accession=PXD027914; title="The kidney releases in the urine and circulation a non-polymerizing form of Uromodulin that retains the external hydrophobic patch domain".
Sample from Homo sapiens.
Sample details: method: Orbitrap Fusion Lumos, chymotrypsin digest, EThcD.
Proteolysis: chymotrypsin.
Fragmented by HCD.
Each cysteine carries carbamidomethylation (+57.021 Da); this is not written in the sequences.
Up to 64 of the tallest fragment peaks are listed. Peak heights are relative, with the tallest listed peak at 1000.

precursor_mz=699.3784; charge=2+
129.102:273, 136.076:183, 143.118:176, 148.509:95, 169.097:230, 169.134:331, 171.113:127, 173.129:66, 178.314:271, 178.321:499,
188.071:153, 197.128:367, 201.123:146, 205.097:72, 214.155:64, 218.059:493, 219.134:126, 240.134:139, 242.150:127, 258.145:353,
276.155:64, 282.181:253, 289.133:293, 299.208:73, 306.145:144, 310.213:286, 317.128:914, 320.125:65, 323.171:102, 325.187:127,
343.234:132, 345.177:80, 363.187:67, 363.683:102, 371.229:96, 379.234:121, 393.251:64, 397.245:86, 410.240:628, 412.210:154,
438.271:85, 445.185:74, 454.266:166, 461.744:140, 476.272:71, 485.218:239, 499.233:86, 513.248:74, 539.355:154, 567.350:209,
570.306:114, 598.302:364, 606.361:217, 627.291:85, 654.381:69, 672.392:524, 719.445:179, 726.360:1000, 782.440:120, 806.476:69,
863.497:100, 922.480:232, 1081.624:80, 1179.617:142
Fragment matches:
- int GL-28, 143.118
- int PA, 169.097
- int VP-28, 169.134
- int GL, 171.113
- int VP, 197.128
- y2-18, 201.123
- int IQ-28, 214.155
- b2, 218.059
- y2, 219.134
- int IQ, 242.150
- y3-18, 258.145
- y3, 276.155
- int PAI, 282.181
- a3, 289.133
- int PVL, 310.213
- b3, 317.128
- int QPV, 325.187
- y4-18, 345.177
- y4, 363.187
- int LSGL, 371.229
- int PVLS, 397.245
- int PAIQ, 410.240
- int IQPV, 438.271
- int PVLSG, 454.266
- y5, 476.272
- b5, 485.218
- int PVLSGL, 567.350
- a6, 570.306
- b6, 598.302
- int PAIQPV, 606.361
- y7-18, 654.381
- y7, 672.392
- b7, 726.360
- y8-18, 782.440
- b9, 922.480
- y11, 1081.624
- b12, 1179.617
Putative IDs:
1. CGVPAIQPVLSGLS	0.99
PTMs: only the fixed ones | Formula: C61H104N16O19S | Monoisotopic mass: 1396.7384 Da | Share of listed intensity explained: 71% | Backbone bonds with an ion: 9 of 13 | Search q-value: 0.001 | Measured neutral mass: 1396.742 Da | Cleavage: one end was not made by the enzyme | Order taken from the database: C1-G2, P4-A5, P8-V9, L13-S14